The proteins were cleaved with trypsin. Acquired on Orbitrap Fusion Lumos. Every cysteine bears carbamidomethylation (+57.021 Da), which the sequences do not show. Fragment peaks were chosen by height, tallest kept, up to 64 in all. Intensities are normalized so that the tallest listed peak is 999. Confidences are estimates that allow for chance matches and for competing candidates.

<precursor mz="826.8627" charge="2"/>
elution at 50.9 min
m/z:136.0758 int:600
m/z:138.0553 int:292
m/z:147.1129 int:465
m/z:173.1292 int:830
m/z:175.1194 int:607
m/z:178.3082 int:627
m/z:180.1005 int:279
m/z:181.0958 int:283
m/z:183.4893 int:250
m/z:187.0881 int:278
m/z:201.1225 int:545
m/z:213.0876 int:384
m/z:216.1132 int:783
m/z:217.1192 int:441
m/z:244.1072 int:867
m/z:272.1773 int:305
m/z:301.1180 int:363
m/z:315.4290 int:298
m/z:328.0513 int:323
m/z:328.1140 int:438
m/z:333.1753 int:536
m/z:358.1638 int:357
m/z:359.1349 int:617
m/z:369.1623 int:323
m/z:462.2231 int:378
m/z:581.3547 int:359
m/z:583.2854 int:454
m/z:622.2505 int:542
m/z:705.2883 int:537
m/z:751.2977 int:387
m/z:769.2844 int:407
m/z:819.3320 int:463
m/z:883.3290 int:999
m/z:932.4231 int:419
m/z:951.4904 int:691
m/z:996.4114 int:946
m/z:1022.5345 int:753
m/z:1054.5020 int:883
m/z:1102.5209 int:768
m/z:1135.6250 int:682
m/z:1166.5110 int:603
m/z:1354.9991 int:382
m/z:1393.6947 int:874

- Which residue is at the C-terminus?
  Lysine (K).

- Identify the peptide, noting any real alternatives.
  GWDQGLLNM(+15.99)CEGEK
How sure: 0.99

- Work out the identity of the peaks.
    147.1129 y1
  216.1132 a2
  244.1072 b2
  333.1753 y3
  359.1349 b3
  462.2231 y4
  622.2505 y5
  705.2883 y6-CH4SO
  769.2844 y6
  819.3320 y7-CH4SO
  883.3290 y7
  996.4114 y8
  1102.5209 y10-CH4SO
  1166.5110 y10